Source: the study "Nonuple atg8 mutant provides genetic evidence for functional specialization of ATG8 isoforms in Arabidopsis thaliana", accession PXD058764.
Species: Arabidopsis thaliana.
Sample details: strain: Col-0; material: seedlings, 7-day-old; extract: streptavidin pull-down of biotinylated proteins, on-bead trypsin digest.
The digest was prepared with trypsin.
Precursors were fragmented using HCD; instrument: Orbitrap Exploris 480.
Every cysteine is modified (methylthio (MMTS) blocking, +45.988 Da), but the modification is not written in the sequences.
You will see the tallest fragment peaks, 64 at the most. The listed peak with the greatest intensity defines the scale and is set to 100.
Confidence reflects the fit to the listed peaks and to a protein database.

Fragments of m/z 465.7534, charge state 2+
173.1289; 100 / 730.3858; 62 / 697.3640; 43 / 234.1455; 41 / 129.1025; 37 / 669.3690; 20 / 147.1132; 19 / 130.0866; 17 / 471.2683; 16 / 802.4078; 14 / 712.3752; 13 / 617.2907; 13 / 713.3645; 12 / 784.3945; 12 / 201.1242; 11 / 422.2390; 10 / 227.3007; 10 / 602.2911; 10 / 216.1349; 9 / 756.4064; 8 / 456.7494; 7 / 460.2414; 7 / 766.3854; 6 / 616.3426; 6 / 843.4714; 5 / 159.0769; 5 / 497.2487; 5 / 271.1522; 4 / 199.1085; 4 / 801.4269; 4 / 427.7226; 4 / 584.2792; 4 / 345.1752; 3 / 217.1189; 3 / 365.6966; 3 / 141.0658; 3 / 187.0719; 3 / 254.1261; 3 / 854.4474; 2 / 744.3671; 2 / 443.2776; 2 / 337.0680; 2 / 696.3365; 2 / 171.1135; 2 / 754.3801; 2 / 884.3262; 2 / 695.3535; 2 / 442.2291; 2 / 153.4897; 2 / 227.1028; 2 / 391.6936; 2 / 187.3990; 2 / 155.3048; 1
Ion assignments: 147.11 = y1 +K, 234.15 = y2 +S, 460.24 = y4 +PE, 616.34 = y5 +R, 730.39 = y6 +N, 365.70 = y6^2, 843.47 = y7 +L, 422.24 = y7^2, 201.12 = b2 +SL, 471.27 = b4 +NR, 697.36 = b6 +PE, 784.39 = b7 +S, 129.10 = y1-H2O, 130.09 = y1-NH3, 216.13 = y2-H2O, 217.12 = y2-NH3, 345.18 = y3-H2O, 442.23 = y4-H2O, 712.38 = y6-H2O, 713.36 = y6-NH3, 766.39 = b7-H2O, 173.13 = a2, 669.37 = a6, 756.41 = a7, 456.75 = prec-H2O^2, 199.11 = int. PE-CO, 227.10 = int. PE, 271.15 = int. NR, 497.25 = int. NRPE
Ranking:
- SLNRPESK [0.99]
Modified residues: none
Theoretical neutral mass: 929.4930 Da
Intensity explained: 84%
Bond coverage: 6 of 7
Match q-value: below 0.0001
Observed mass: 929.492 Da